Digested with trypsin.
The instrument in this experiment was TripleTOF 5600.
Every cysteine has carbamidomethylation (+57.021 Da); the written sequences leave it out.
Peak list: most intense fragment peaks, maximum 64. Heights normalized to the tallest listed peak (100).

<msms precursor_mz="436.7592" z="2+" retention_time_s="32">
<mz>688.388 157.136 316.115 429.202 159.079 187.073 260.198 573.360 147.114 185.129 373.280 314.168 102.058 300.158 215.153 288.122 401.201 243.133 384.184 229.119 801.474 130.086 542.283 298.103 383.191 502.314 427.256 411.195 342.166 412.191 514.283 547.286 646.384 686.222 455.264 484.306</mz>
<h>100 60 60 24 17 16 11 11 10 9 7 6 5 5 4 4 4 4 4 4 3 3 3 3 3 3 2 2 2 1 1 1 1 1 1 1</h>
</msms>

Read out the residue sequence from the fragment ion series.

The precursor has m/z 436.7592 and charge 2+, which gives a neutral mass of 871.504 Da.

y-ion series, C-terminus onward, starting at 19.018 (water plus a proton):
y1 147.114: +128.096 = K
y2 260.198: +113.084 = L/I
y3 373.280: +113.082 = L/I
y4 502.314: +129.034 = E
y5 573.360: +71.046 = A
y6 688.388: +115.028 = D
y7 801.474: +113.086 = L/I
Delta (MH+ - last y): 71.04 = A

For the b series, read from the N-terminus and start from a proton (1.007):
b2 185.129: +184.122 = possibly A + L/I
b3 300.158: +115.029 = D

The match is the peptide AIDAELIK. Its calculated mass is 871.501 Da. Caveat: nothing in these steps tells L from I.

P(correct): 0.99
Marked peaks: 688.39 y6, 157.14 a2, 316.12 internal DAE, 429.20 internal IDAE, 159.08 internal DA-CO, 187.07 internal DA, 260.20 y2, 573.36 y5, 147.11 y1, 185.13 b2, 373.28 y3, 300.16 b3, 243.13 internal EL, 229.12 internal ID, 801.47 y7, 130.09 y1-NH3, 298.10 internal DAE-H2O, 502.31 y4, 427.26 internal AELI, 484.31 y4-H2O